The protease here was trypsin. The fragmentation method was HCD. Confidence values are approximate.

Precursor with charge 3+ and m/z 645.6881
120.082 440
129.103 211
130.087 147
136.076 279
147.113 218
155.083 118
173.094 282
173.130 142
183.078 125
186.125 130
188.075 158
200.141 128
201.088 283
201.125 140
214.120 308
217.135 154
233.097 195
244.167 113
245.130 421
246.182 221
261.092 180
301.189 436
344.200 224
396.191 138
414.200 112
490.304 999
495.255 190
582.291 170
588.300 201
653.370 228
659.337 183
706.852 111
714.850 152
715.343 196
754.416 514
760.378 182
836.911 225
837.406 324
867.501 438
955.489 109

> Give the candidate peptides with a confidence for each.
EAVNVSLQNLLTYPFVK
Probability correct: 0.99

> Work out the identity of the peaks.
immonium F = 120.082, y1-H2O = 129.103, y1-NH3 = 130.087, immonium Y = 136.076, y1 = 147.113, a2 = 173.094, int SL-CO = 173.130, b2-H2O = 183.078, int VN-CO = 186.125, b2 = 201.088, int SL = 201.125, int VN = 214.120, int PF-CO = 217.135, int PF = 245.130, y2 = 246.182, int PFV = 344.200, b4-H2O = 396.191, b4 = 414.200, y4 = 490.304, b5-H2O = 495.255, b6-H2O = 582.291, y5 = 653.370, y6 = 754.416, y7 = 867.501, b9 = 955.489

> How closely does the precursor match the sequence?
Expected m/z 645.6910; deviation -4.6 ppm.